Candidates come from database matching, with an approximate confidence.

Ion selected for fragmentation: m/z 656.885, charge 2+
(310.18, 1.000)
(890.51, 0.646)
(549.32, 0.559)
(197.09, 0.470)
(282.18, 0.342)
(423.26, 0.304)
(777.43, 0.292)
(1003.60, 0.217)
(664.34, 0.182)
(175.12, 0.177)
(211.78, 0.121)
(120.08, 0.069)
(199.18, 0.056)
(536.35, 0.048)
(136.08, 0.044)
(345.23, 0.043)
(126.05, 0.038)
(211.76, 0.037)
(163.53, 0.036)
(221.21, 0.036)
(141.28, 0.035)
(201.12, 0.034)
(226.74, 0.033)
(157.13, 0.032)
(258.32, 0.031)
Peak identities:
| m/z | ion |
|---|---|
| 310.18 | y2 |
| 201.12 | b2 |
| 1003.60 | b9 |
| 136.08 | imm Y |
Candidates, best first:
- TVEVKIHPVYK	60%

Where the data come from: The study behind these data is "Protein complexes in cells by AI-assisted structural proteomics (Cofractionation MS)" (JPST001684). The sample material stems from Bacillus subtilis subsp. subtilis str. 168. Experimental condition: strain: 168. Proteolysis: trypsin. The peptides were measured on Q Exactive.